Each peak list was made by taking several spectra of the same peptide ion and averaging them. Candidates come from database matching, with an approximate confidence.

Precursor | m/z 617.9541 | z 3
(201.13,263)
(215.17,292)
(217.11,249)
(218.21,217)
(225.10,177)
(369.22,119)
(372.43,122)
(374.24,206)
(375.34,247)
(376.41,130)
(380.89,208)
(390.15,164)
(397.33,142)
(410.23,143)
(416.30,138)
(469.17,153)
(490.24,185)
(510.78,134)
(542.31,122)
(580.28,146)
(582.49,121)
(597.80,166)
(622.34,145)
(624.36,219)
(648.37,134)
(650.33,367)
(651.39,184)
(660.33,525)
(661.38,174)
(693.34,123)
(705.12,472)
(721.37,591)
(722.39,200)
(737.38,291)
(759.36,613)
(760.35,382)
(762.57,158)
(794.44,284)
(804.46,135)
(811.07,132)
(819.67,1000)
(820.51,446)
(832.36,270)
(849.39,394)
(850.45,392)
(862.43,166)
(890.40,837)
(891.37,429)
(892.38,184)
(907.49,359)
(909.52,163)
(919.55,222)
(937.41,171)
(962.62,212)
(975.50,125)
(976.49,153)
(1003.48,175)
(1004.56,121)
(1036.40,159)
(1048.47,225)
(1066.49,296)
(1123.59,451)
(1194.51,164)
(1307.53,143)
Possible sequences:
1. RDWSDVMLQAC[+57.0215]DLSR [0.99]
Modifications: carbamidomethylation on C11
Elemental formula: C76H122N24O26S2
Bonds covered: 9 of 14
Protein: Xylulose kinase (xylB, P09099)
Location: 182-196
Organism: Escherichia coli
Fragment ions:
890.40  b7
759.36  b6
721.37  y6
660.33  b5
891.37  b7 M+1
849.39  y7
760.35  b6 M+1
650.33  y5
832.36  y7-NH3
375.34  y3
962.62  y8
722.39  y6 M+1
490.24  y4
651.39  y5 M+1
1003.48  b8
661.38  b5 M+1
1307.53  y11
1004.56  b8 M+1

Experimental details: The specimen is from Escherichia coli. Fragmentation was done with HCD. The fragment scans are low resolution (about ±0.5 m/z).